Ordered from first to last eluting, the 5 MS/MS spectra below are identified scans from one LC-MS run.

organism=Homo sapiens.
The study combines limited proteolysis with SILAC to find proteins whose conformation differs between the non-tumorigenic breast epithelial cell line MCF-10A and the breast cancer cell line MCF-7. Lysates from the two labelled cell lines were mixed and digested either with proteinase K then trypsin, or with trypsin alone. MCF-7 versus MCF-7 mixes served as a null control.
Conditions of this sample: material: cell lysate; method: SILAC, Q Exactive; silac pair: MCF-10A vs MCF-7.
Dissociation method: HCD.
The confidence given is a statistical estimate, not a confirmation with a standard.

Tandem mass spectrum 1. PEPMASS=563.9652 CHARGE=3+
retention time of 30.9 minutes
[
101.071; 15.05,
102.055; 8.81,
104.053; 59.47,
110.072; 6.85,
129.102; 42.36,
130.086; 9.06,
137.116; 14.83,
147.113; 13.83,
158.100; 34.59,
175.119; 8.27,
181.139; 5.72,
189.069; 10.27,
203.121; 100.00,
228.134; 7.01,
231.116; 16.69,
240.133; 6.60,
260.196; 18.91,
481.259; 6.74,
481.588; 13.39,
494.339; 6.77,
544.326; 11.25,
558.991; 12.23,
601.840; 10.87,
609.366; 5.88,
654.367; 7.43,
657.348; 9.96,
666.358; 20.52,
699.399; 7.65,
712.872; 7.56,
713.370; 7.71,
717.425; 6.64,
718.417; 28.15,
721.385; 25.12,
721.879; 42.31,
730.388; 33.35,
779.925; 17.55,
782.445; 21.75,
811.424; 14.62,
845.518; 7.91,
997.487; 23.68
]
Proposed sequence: MVQEDLEKTRAELK [0.99]
Precursor mass error: -1.7 ppm
Ions assigned:
[
101.071; 15.05 [Q immonium],
102.055; 8.81 [E immonium],
104.053; 59.47 [M immonium],
110.072; 6.85 [unassigned],
129.102; 42.36 [y1-H2O],
130.086; 9.06 [y1-NH3],
137.116; 14.83 [unassigned],
147.113; 13.83 [y1],
158.100; 34.59 [unassigned],
175.119; 8.27 [unassigned],
181.139; 5.72 [unassigned],
189.069; 10.27 [unassigned],
203.121; 100.00 [a2],
228.134; 7.01 [int VQ],
231.116; 16.69 [b2],
240.133; 6.60 [unassigned],
260.196; 18.91 [y2],
481.259; 6.74 [unassigned],
481.588; 13.39 [unassigned],
494.339; 6.77 [unassigned],
544.326; 11.25 [y9++],
558.991; 12.23 [unassigned],
601.840; 10.87 [y10++],
609.366; 5.88 [unassigned],
654.367; 7.43 [unassigned],
657.348; 9.96 [unassigned],
666.358; 20.52 [y11++],
699.399; 7.65 [unassigned],
712.872; 7.56 [unassigned],
713.370; 7.71 [unassigned],
717.425; 6.64 [y6],
718.417; 28.15 [unassigned],
721.385; 25.12 [y12-H2O++],
721.879; 42.31 [y12-NH3++],
730.388; 33.35 [y12++],
779.925; 17.55 [y13++],
782.445; 21.75 [unassigned],
811.424; 14.62 [unassigned],
845.518; 7.91 [y7],
997.487; 23.68 [unassigned]
]

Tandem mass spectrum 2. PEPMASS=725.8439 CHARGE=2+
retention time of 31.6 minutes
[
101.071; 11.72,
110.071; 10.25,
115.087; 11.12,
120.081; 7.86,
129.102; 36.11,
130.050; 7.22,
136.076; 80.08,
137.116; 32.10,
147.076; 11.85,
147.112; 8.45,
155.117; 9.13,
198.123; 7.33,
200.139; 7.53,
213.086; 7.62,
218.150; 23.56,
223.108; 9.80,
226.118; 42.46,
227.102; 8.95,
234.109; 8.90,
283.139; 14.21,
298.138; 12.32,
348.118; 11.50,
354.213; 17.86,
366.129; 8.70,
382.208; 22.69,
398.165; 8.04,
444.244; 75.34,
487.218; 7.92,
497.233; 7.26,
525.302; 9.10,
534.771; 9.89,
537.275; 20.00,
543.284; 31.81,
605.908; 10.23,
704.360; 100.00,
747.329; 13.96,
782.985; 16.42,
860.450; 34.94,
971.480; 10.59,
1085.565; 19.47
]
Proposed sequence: YSDPQGVPYPEAK [0.99]
Precursor mass error: -3.0 ppm
Ions assigned:
[
101.071; 11.72 [Q immonium],
110.071; 10.25 [unassigned],
115.087; 11.12 [unassigned],
120.081; 7.86 [unassigned],
129.102; 36.11 [y1-H2O],
130.050; 7.22 [unassigned],
136.076; 80.08 [Y immonium],
137.116; 32.10 [unassigned],
147.076; 11.85 [unassigned],
147.112; 8.45 [y1],
155.117; 9.13 [unassigned],
198.123; 7.33 [int PQ-CO],
200.139; 7.53 [y2-H2O],
213.086; 7.62 [int DP],
218.150; 23.56 [y2],
223.108; 9.80 [a2],
226.118; 42.46 [int PQ],
227.102; 8.95 [int PE],
234.109; 8.90 [unassigned],
283.139; 14.21 [int PQG],
298.138; 12.32 [int PEA],
348.118; 11.50 [b3-H2O],
354.213; 17.86 [unassigned],
366.129; 8.70 [b3],
382.208; 22.69 [int PQGV],
398.165; 8.04 [int DPQG],
444.244; 75.34 [y4],
487.218; 7.92 [int PYPE],
497.233; 7.26 [unassigned],
525.302; 9.10 [unassigned],
534.771; 9.89 [y10-NH3++],
537.275; 20.00 [unassigned],
543.284; 31.81 [y10++],
605.908; 10.23 [unassigned],
704.360; 100.00 [y6],
747.329; 13.96 [b7],
782.985; 16.42 [unassigned],
860.450; 34.94 [y8],
971.480; 10.59 [y9-NH3],
1085.565; 19.47 [y10]
]

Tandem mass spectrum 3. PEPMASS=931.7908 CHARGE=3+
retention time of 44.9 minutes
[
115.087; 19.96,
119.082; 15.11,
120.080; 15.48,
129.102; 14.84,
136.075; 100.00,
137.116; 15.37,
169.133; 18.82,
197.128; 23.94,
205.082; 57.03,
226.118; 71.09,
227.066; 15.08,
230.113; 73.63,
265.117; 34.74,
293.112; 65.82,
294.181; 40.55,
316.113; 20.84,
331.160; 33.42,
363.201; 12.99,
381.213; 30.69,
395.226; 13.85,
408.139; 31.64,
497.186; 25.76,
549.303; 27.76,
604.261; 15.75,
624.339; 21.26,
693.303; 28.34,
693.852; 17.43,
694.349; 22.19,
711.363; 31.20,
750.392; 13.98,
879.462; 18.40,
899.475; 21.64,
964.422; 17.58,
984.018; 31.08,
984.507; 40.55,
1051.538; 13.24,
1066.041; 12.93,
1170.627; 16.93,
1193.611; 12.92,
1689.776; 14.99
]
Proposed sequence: TQTPPVSPAPQPTEERLPSSPVYEDA [0.90]
Precursor mass error: +0.0 ppm
Ions assigned:
[
115.087; 19.96 [unassigned],
119.082; 15.11 [unassigned],
120.080; 15.48 [unassigned],
129.102; 14.84 [unassigned],
136.075; 100.00 [Y immonium],
137.116; 15.37 [unassigned],
169.133; 18.82 [int PV-CO],
197.128; 23.94 [int PV],
205.082; 57.03 [y2],
226.118; 71.09 [int PQ],
227.066; 15.08 [unassigned],
230.113; 73.63 [b2],
265.117; 34.74 [int YE-CO],
293.112; 65.82 [int YE],
294.181; 40.55 [int PPV],
316.113; 20.84 [y3-H2O],
331.160; 33.42 [b3],
363.201; 12.99 [unassigned],
381.213; 30.69 [int PPVS],
395.226; 13.85 [int TPPV],
408.139; 31.64 [int YED],
497.186; 25.76 [y4],
549.303; 27.76 [int PPVSPA],
604.261; 15.75 [int PVYED],
624.339; 21.26 [b6],
693.303; 28.34 [y6],
693.852; 17.43 [unassigned],
694.349; 22.19 [unassigned],
711.363; 31.20 [b7],
750.392; 13.98 [unassigned],
879.462; 18.40 [b9],
899.475; 21.64 [unassigned],
964.422; 17.58 [y9],
984.018; 31.08 [unassigned],
984.507; 40.55 [unassigned],
1051.538; 13.24 [unassigned],
1066.041; 12.93 [unassigned],
1170.627; 16.93 [unassigned],
1193.611; 12.92 [unassigned],
1689.776; 14.99 [y15]
]

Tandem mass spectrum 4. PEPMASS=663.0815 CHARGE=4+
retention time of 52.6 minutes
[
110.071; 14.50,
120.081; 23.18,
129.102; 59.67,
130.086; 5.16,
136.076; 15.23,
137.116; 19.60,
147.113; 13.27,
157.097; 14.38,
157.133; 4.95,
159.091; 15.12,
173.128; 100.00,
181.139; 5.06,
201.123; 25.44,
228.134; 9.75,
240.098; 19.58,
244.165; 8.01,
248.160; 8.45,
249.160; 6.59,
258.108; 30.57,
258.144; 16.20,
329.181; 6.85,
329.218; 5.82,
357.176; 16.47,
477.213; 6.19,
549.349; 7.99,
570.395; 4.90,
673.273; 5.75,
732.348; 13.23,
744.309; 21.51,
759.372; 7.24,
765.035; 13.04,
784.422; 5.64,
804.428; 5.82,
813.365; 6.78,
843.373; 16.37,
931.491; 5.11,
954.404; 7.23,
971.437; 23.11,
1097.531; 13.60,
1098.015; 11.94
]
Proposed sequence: SIGVVGTAEDNRSHSAHFFEFLTK [0.90]
Precursor mass error: -0.5 ppm
Ions assigned:
[
110.071; 14.50 [H immonium],
120.081; 23.18 [F immonium],
129.102; 59.67 [y1-H2O],
130.086; 5.16 [y1-NH3],
136.076; 15.23 [unassigned],
137.116; 19.60 [unassigned],
147.113; 13.27 [y1],
157.097; 14.38 [unassigned],
157.133; 4.95 [unassigned],
159.091; 15.12 [unassigned],
173.128; 100.00 [a2],
181.139; 5.06 [unassigned],
201.123; 25.44 [b2],
228.134; 9.75 [unassigned],
240.098; 19.58 [unassigned],
244.165; 8.01 [unassigned],
248.160; 8.45 [y2],
249.160; 6.59 [unassigned],
258.108; 30.57 [unassigned],
258.144; 16.20 [b3],
329.181; 6.85 [int VGTA],
329.218; 5.82 [unassigned],
357.176; 16.47 [unassigned],
477.213; 6.19 [unassigned],
549.349; 7.99 [unassigned],
570.395; 4.90 [unassigned],
673.273; 5.75 [unassigned],
732.348; 13.23 [unassigned],
744.309; 21.51 [unassigned],
759.372; 7.24 [unassigned],
765.035; 13.04 [y20+++],
784.422; 5.64 [y6],
804.428; 5.82 [unassigned],
813.365; 6.78 [unassigned],
843.373; 16.37 [unassigned],
931.491; 5.11 [y7],
954.404; 7.23 [unassigned],
971.437; 23.11 [unassigned],
1097.531; 13.60 [unassigned],
1098.015; 11.94 [unassigned]
]

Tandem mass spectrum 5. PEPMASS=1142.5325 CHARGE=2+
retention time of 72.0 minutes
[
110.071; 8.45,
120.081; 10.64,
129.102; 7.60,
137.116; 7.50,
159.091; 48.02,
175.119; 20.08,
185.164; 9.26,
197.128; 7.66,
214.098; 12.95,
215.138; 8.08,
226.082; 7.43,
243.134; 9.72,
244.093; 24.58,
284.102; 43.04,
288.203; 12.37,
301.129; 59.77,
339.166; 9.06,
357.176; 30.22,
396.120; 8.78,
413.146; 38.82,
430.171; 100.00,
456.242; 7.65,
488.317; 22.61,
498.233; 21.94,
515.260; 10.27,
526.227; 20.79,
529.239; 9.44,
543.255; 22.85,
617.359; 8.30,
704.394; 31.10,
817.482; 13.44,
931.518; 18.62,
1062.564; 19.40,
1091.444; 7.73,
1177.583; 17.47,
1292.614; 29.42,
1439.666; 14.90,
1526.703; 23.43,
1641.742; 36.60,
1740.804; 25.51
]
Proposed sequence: WNEIVDSFDDMNLSESLLR selected as M+1 [0.90]
Ions assigned:
[
110.071; 8.45 [unassigned],
120.081; 10.64 [F immonium],
129.102; 7.60 [unassigned],
137.116; 7.50 [unassigned],
159.091; 48.02 [W immonium],
175.119; 20.08 [y1],
185.164; 9.26 [unassigned],
197.128; 7.66 [unassigned],
214.098; 12.95 [unassigned],
215.138; 8.08 [int EI-CO],
226.082; 7.43 [int NE-H2O],
243.134; 9.72 [int EI],
244.093; 24.58 [int NE],
284.102; 43.04 [b2-NH3],
288.203; 12.37 [y2],
301.129; 59.77 [b2],
339.166; 9.06 [int NEI-H2O],
357.176; 30.22 [int NEI],
396.120; 8.78 [unassigned],
413.146; 38.82 [b3-NH3],
430.171; 100.00 [b3],
456.242; 7.65 [int NEIV],
488.317; 22.61 [y4],
498.233; 21.94 [unassigned],
515.260; 10.27 [a4],
526.227; 20.79 [b4-NH3],
529.239; 9.44 [unassigned],
543.255; 22.85 [b4],
617.359; 8.30 [y5],
704.394; 31.10 [y6],
817.482; 13.44 [y7],
931.518; 18.62 [y8],
1062.564; 19.40 [y9],
1091.444; 7.73 [unassigned],
1177.583; 17.47 [y10],
1292.614; 29.42 [y11],
1439.666; 14.90 [y12],
1526.703; 23.43 [y13],
1641.742; 36.60 [y14],
1740.804; 25.51 [y15]
]